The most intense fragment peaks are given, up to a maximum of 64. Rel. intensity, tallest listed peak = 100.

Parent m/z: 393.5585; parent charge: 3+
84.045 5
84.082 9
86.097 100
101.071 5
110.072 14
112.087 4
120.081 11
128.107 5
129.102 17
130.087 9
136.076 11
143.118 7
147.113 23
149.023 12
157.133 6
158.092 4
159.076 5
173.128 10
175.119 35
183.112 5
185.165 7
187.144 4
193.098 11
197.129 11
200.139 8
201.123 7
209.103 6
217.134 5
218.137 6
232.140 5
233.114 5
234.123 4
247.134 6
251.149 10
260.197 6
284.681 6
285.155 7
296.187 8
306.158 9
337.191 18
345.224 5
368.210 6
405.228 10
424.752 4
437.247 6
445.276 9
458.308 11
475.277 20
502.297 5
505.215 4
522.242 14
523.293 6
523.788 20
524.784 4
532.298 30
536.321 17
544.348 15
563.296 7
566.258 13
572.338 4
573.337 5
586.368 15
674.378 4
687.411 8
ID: HAANAGLVNALK
Confidence: very high
PTMs: none; Theoretical neutral mass: 1177.6568 Da; Explained intensity: 34%; Bond coverage: 7 of 11; Observed mass: 1177.654 Da
Peak labels:
- 84.082: Imm-K-NH3
- 86.097: Imm-L/I
- 110.072: Imm-H
- 129.102: y1-H2O
- 130.087: y1-NH3
- 147.113: y1
- 209.103: b2
- 233.114: b5²⁺
- 260.197: y2
- 285.155: int. VNA
- 445.276: y4
- 505.215: b6-NH3
- 522.242: b6
- 544.348: y5

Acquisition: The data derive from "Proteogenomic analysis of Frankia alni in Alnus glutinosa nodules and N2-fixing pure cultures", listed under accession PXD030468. Sample details: organism: Frankia alni; strain: ACN14a. Digest: trypsin. Instrument used: Q Exactive HF.